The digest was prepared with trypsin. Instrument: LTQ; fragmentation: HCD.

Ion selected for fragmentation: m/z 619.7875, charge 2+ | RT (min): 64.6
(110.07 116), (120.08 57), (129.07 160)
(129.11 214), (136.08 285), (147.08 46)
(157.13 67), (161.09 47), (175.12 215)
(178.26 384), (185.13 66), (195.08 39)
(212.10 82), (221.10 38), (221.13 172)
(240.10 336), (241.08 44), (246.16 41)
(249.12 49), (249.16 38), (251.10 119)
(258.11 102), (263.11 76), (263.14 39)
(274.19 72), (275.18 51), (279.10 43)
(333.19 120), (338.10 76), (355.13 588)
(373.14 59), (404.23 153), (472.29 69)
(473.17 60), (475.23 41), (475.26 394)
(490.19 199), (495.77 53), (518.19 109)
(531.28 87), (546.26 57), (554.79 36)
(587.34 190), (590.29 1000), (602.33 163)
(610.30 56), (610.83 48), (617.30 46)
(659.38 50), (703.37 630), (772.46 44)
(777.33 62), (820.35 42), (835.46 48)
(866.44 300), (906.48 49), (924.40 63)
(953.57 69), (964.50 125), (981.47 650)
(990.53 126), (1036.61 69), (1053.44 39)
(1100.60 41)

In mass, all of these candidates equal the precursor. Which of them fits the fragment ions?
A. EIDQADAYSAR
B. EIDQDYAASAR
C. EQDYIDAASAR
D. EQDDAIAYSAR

Selected: C, EQDYIDAASAR.

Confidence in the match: 99%
Annotation:
y6: 590.29
y9: 981.47
y7: 703.37
b3-H2O: 355.13
y5: 475.26
b2-H2O: 240.10
y8: 866.44
immonium Y: 136.08
y1: 175.12
y4: 404.23
y3: 333.19
internal DY-CO: 251.10
b4-H2O: 518.19
b2: 258.11
b3: 373.14
y10-H2O 2+: 546.26
b2-NH3: 241.08
internal DY: 279.10
y2: 246.16